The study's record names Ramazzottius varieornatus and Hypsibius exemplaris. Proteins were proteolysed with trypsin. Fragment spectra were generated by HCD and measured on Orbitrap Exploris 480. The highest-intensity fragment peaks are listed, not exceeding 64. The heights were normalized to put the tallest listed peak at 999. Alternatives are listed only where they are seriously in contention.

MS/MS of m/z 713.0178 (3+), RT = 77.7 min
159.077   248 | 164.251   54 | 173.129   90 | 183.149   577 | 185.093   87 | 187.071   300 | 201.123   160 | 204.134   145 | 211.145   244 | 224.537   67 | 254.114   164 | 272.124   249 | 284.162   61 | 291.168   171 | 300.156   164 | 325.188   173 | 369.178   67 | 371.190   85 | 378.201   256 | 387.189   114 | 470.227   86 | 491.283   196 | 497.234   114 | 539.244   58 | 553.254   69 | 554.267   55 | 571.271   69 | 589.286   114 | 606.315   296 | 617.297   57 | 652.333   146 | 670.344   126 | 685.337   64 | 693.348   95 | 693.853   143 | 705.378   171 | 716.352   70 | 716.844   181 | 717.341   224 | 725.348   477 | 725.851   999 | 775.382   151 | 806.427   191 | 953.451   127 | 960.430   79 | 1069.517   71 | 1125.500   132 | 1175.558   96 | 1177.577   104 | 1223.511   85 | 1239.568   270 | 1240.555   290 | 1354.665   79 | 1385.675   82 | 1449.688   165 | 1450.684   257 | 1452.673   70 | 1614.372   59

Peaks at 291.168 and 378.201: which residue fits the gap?
The separation is 87.033, consistent with serine (S) at residue mass 87.032.

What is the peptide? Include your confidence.
GEISTTVPINGDM[Oxidation]TVDLSSGK
Match probability: 0.99

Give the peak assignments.
183.149 = int(PI-CO), 725.348 = y14++, 187.071 = b2, 606.315 = y6, 1239.568 = y12, 1450.684 = y14 isotope, 378.201 = y4, 159.077 = a2, 211.145 = int(PI), 717.341 = y14-NH3++ isotope, 491.283 = y5, 806.427 = y8, 716.844 = y14-NH3++, 325.188 = int(PIN), 291.168 = y3, 705.378 = y7, 1449.688 = y14, 300.156 = b3, 201.123 = int(IS), 204.134 = y2, 693.853 = y14-CH4SO++ isotope, 1125.500 = y11, 953.451 = y9, 670.344 = b7-H2O, 589.286 = b6, 387.189 = b4, 497.234 = int(PINGD), 1175.558 = y12-CH4SO, 693.348 = y14-CH4SO++, 173.129 = int(IS-CO), 470.227 = b5-H2O, 716.352 = y14-H2O++, 571.271 = b6-H2O, 369.178 = b4-H2O

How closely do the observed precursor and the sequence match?
The theoretical value, m/z 713.0158, yields a relative error of +2.8 ppm.